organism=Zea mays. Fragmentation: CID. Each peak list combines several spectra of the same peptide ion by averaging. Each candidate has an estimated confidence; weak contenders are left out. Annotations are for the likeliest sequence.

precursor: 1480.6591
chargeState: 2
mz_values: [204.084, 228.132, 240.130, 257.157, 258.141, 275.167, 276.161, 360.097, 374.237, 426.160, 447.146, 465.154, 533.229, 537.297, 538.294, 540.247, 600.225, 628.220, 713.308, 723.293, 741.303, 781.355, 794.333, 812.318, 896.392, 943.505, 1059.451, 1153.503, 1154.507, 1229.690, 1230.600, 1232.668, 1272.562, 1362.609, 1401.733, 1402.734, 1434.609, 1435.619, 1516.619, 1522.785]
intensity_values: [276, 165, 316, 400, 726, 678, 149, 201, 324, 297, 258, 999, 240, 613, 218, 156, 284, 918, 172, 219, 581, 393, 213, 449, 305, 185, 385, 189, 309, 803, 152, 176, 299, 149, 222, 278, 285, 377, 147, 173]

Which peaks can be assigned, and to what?
275.167 y2+, 374.237 y3+, 537.297 y4+, 781.355 y6+, 896.392 y7+, 1059.451 y8+, 1272.562 y11+, 1516.619 y13+, 465.154 b4+, 628.220 b5+, 741.303 b6+, 1153.503 b10+, 257.157 y2-H2O+, 258.141 y2-NH3+, 447.146 b4-H2O+, 723.293 b6-H2O+, 794.333 b7-H2O+, 600.225 a5+, 713.308 a6+, 228.132 int VQ, 360.097 int DED, 426.160 int FDY, 538.294 y4+ 13C

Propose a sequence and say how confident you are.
{"SDFDYLAQNVYKEDGGVYDEDYVQK": "almost certain"}

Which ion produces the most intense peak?
It is b4+ at m/z 465.154: the first 4 residues (SDFD), charge 1+.

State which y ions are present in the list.
y2, y3, y4, y6, y7, y8, y11 and y13.